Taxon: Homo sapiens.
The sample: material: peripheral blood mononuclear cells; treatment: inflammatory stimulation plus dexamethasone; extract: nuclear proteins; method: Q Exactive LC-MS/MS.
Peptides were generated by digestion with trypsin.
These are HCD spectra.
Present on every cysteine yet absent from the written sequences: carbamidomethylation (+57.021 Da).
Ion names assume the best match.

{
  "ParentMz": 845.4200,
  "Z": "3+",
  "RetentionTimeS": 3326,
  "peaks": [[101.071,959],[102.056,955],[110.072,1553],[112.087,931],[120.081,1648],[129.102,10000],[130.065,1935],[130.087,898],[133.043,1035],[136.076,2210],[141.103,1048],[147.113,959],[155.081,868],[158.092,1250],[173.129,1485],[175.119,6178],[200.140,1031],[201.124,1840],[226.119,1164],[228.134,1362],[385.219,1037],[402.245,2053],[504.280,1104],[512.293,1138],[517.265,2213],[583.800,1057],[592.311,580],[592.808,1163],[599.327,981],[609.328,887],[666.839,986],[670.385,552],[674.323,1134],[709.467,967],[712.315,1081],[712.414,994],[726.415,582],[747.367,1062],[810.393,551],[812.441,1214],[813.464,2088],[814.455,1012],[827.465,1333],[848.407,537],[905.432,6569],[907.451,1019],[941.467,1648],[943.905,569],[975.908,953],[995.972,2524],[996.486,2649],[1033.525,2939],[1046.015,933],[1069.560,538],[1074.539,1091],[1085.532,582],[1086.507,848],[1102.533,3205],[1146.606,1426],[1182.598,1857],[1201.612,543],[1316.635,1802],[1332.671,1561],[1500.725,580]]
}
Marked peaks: 101.071: Imm-Q; 102.056: Imm-E; 112.087: Imm-R-NH3; 133.043: Imm-C(cam); 158.092: y1-NH3; 175.119: y1; 504.280: y4; 512.293: b4; 517.265: y9++; 599.327: b5; 609.328: y11++; 666.839: y12++; 712.414: b6; 747.367: y6; 813.464: b7; 848.407: y7; 905.432: y8; 1033.525: y9; 1074.539: a9; 1102.533: b9; 1146.606: y10; 1201.612: b10; 1316.635: b11; 1332.671: y12; 1500.725: b13
Putative IDs:
* RQVQSLTCEVDALKGTNESLER at M+1 0.90
Modified residues: only the fixed ones
Protein's organism: Homo sapiens